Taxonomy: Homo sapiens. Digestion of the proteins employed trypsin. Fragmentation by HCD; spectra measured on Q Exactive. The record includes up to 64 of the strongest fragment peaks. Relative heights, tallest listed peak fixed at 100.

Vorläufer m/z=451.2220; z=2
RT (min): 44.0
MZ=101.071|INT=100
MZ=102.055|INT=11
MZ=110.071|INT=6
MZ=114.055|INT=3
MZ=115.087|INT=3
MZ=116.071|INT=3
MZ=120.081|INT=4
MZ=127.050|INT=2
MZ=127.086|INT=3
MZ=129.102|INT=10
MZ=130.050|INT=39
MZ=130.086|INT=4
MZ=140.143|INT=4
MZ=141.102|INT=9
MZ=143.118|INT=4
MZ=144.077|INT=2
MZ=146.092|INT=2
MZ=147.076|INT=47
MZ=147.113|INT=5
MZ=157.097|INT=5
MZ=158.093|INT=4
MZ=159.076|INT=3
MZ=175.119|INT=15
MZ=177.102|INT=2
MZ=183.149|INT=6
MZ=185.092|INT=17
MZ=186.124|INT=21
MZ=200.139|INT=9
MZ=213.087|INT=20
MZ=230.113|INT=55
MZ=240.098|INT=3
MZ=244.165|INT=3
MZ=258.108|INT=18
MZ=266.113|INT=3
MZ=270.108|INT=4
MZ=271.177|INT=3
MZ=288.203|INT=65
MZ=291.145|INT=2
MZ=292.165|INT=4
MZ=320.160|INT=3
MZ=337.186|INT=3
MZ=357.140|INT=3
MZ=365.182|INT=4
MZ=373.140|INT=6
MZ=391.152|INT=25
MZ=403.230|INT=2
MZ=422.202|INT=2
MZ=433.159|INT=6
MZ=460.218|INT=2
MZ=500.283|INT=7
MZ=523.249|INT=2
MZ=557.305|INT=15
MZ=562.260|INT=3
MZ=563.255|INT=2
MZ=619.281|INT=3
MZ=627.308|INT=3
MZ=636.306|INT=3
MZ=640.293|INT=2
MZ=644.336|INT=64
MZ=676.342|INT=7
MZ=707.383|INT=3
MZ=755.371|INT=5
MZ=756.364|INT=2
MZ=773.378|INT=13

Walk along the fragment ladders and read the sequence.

The precursor at m/z 451.2220, charge 2+, has a neutral mass of 900.429 Da.

Starting from water plus a proton (19.018), the y series reads from the C-terminus:
y1 175.119: +156.101 = R
y2 288.203: +113.084 = L/I
y3 403.230: +115.027 = D
y4 500.283: +97.053 = P
y5 557.305: +57.022 = G
y6 644.336: +87.031 = S
y7 773.378: +129.042 = E
The last y ion falls 128.06 short of MH+, which corresponds to A with the terminal +57.02

The match is (cam)-AESGPDLR (calculated mass 900.430 Da). The ladders do not distinguish L from I.

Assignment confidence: 0.85
Assigned peaks:
175.119	y1
288.203	y2
403.230	y3
500.283	y4
557.305	y5
644.336	y6
773.378	y7
258.108	b2
158.093	y1-NH3
271.177	y2-NH3
627.308	y6-NH3
755.371	y7-H2O
240.098	b2-H2O
101.071	a1
230.113	a2
185.092	PD-CO internal
213.087	PD internal
270.108	GPD internal
357.140	SGPD internal
102.055	Imm-E